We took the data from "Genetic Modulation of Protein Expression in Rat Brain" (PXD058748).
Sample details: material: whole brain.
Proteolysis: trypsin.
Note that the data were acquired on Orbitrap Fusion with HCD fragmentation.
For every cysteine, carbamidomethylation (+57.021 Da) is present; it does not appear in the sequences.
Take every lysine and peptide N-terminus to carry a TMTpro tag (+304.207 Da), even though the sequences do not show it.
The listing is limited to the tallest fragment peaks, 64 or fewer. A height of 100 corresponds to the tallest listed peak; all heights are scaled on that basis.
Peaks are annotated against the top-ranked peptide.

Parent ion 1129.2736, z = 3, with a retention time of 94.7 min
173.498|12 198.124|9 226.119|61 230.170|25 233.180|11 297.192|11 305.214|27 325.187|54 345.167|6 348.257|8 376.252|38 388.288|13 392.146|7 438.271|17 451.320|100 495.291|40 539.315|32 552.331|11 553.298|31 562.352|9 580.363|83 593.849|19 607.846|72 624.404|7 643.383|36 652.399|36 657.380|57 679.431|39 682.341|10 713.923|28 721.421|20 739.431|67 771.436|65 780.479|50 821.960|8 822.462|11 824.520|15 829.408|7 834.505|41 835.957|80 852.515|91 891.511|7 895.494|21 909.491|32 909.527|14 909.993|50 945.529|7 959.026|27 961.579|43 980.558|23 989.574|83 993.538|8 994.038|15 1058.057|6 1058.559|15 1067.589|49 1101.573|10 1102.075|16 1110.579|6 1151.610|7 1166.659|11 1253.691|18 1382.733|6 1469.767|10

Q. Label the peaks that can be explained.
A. 451.320 y1 | 580.363 y2 | 679.431 y3 | 780.479 y4 | 909.527 y5 | 980.558 y6 | 1067.589 y7 | 1166.659 y8 | 1253.691 y9 | 1382.733 y10 | 1469.767 y11 | 376.252 b1 | 539.315 b2 | 652.399 b3 | 739.431 b4 | 852.515 b5 | 989.574 b6 | 495.291 b6^2 | 607.846 b8^2 | 657.380 b9^2 | 713.923 b10^2 | 771.436 b11^2 | 835.957 b12^2 | 909.491 b13^2 | 959.026 b14^2 | 1110.579 b17^2 | 562.352 y2-18 | 891.511 y5-18 | 721.421 b4-18 | 834.505 b5-18 | 993.538 b15-18^2 | 1058.057 b16-18^2 | 1058.559 b16-17^2 | 1101.573 b17-18^2 | 1102.075 b17-17^2 | 1151.610 b18-17^2 | 348.257 a1 | 624.404 a3 | 824.520 a5 | 961.579 a6 | 198.124 internal PQ-28 | 226.119 internal PQ | 325.187 internal PQV | 392.146 internal DEF | 438.271 internal PQVL | 553.298 internal PQVLD | 682.341 internal PQVLDE | 305.214 tag ion | 909.993 b13^2 isotope | 994.038 b15-18^2 isotope

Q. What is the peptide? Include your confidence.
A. {"AYLSLHPQVLDEFVSESVSAETVEK": "near certain"}

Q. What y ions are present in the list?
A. y1, y2, y3, y4, y5, y6, y7, y8, y9, y10 and y11.

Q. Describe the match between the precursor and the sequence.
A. The theoretical value, m/z 1129.2723, yields a relative error of +1.2 ppm.

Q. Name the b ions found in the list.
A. b1, b2, b3, b4, b5, b6, b8, b9, b10, b11, b12, b13, b14 and b17.

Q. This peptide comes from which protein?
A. cAMP and cAMP-inhibited cGMP 3',5'-cyclic phosphodiesterase 10A (Pde10a, Q9QYJ6), residues 31 to 55.